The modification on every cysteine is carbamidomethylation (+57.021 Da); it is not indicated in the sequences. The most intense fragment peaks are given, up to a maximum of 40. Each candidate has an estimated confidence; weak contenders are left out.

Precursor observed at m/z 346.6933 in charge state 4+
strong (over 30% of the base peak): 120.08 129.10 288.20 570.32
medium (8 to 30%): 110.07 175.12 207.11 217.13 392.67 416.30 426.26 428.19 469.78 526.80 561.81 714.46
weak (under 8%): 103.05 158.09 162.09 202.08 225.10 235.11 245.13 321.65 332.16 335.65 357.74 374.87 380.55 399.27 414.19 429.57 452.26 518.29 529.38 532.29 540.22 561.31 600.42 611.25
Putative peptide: PFSNSHNALKLR
How sure: almost certain, 99%
Calculated mass: 1382.7419 Da | Precursor error: +1.6 ppm | Explained intensity: 86% | Bonds covered: 11 of 11 | Taxon: Homo sapiens | Order not fixed by the main ion series: none
Fragment annotation:
- 175.12: y1
- 288.20: y2
- 416.30: y3
- 529.38: y4
- 600.42: y5
- 714.46: y6
- 357.74: y6++
- 426.26: y7++
- 469.78: y8++
- 526.80: y9++
- 570.32: y10++
- 380.55: y10+++
- 429.57: y11+++
- 245.13: b2
- 332.16: b3
- 335.65: b6++
- 392.67: b7++
- 428.19: b8++
- 158.09: y1-NH3
- 399.27: y3-NH3
- 518.29: y9-NH3++
- 561.31: y10-H2O++
- 561.81: y10-NH3++
- 217.13: a2
- 202.08: SN internal
- 207.11: FS-CO internal
- 225.10: SH internal
- 235.11: FS internal
- 110.07: immonium H
- 120.08: immonium F

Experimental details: The sample analysed here came from Homo sapiens. Protease: trypsin. Fragmented using HCD.